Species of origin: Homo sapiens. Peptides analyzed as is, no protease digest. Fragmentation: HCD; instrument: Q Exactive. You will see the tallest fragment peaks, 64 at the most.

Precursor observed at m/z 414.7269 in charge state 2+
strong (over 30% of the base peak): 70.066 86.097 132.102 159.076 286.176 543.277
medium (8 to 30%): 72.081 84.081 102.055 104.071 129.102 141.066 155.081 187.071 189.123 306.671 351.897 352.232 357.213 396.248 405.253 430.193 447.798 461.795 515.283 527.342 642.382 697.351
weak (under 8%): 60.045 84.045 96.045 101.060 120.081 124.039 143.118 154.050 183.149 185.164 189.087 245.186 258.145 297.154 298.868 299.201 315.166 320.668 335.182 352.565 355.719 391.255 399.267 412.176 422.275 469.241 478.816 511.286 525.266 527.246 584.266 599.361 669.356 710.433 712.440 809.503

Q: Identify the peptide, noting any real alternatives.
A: GEKDIPGL, probability 99%

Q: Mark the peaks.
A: y1 132.102, y2 189.123, y3 286.176, y6 642.382, b2 187.071, b3 315.166, b4 430.193, b5 543.277, b6 2+ 320.668, b7 697.351, b3-H2O 297.154, b5-H2O 525.266, a2 159.076, a5 515.283, a7 669.356, int PG 155.081, int EK 258.145, int KDI 357.213, Imm-P 70.066, Imm-E-H2O 84.045, Imm-K-NH3 84.081, Imm-L/I 86.097, Imm-E 102.055

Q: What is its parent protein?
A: Small ribosomal subunit protein eS6 (RPS6, P62753), residues 117 to 124.

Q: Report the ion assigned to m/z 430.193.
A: Peak at m/z 430.193, assigned b4: the first 4 residues (GEKD), charge 1+.